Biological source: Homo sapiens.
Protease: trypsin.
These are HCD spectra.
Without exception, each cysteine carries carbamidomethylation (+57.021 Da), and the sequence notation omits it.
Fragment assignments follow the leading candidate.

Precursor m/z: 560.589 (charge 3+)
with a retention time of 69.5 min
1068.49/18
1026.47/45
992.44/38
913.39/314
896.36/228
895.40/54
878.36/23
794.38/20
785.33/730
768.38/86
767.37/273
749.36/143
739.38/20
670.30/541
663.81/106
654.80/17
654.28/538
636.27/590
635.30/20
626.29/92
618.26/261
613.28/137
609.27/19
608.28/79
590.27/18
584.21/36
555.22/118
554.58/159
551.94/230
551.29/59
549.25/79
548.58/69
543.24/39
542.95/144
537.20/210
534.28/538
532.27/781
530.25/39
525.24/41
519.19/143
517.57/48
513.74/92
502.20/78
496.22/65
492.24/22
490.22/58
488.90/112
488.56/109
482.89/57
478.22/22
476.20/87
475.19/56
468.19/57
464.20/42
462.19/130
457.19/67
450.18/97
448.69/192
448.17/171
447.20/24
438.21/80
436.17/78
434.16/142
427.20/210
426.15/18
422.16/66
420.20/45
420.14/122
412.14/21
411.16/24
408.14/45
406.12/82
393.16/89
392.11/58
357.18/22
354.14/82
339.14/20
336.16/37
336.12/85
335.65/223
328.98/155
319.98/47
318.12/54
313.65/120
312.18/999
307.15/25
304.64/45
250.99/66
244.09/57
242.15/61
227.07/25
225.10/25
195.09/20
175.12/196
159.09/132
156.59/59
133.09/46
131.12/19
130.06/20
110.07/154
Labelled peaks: y2 = 312.18, y6 = 785.33, b7-H2O = 636.27, y5 = 670.30, b7 = 654.28, y7 = 913.39, b8 = 767.37, y7-NH3 = 896.36, y5++ = 335.65, b6-H2O = 537.20, y3 = 427.20, y1 = 175.12, y7-NH3++ = 448.69, p-H2O+++ = 554.58, H immonium = 110.07, b8-H2O = 749.36, y4 = 613.28, W immonium = 159.09, y13+++ isotope = 488.90, y13+++ = 488.56, y12++ = 663.81, y8++ = 513.74, y11-H2O++ = 626.29, y6++ = 393.16, b3 = 354.14, y7++ = 457.19, internal LQ = 242.15, y2++ = 156.59, internal QD = 244.09, b5 = 468.19, y14+++ = 517.57, y8 = 1026.47, b10-H2O = 992.44, y4++ = 307.15, internal SH = 225.10, b4 = 411.16, internal LQD = 357.18, internal HG = 195.09, y11++ = 635.30, a8 = 739.38, internal SHGG = 339.14, y12-H2O++ = 654.80
Top hit: ESHGGSVLQDGWDHR, 99%
Modified residues: none
Formula: C70H102N24O25
Calculated mass: 1678.7448 Da
From protein: Lysozyme g-like protein 2 (LYG2, Q86SG7)
Precursor neutral mass: 1678.745 Da